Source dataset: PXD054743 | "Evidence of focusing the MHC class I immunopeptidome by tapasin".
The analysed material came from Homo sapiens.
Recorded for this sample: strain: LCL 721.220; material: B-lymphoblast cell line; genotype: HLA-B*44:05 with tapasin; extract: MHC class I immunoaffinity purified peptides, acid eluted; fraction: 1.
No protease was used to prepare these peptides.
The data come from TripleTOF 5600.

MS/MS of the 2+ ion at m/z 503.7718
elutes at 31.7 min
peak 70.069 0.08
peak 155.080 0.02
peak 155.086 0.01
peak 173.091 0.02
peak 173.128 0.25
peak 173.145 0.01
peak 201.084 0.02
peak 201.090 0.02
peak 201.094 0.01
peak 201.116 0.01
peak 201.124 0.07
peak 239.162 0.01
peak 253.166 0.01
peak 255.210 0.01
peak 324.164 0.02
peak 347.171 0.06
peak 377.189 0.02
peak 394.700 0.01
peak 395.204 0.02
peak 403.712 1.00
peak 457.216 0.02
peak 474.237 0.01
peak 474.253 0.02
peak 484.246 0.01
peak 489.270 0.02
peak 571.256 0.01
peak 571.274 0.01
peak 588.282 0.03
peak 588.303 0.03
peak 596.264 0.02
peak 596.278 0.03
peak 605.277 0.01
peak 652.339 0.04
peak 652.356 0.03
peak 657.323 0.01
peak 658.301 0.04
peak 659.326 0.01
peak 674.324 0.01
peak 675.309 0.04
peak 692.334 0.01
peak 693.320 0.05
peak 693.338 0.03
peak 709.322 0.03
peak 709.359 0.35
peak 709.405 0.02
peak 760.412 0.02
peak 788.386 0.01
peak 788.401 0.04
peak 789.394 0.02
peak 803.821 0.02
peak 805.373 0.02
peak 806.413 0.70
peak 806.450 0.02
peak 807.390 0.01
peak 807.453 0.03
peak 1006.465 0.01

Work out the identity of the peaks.
mz,ion
403.71,y7++
806.41,y7
709.36,y6
173.13,a2
201.12,b2
652.34,y5
788.40,b7
588.28,internal PGYRN
789.39,y7-NH3
395.20,y7-NH3++
155.08,internal PG
760.41,a7
489.27,y4
377.19,internal GYR
692.33,y6-NH3
657.32,b6-NH3
394.70,b7++

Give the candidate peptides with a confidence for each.
TVPGYRNSL
Confidence: 0.99
Close rivals: none

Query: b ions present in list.
b2 and b7.

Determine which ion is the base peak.
The m/z 403.712 peak is y7++, meaning the last 7 residues (PGYRNSL), charge 2+.

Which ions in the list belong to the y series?
y4, y5, y6 and y7.

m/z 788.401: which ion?
m/z 788.401 = b7; the first 7 residues (TVPGYRN), charge 1+.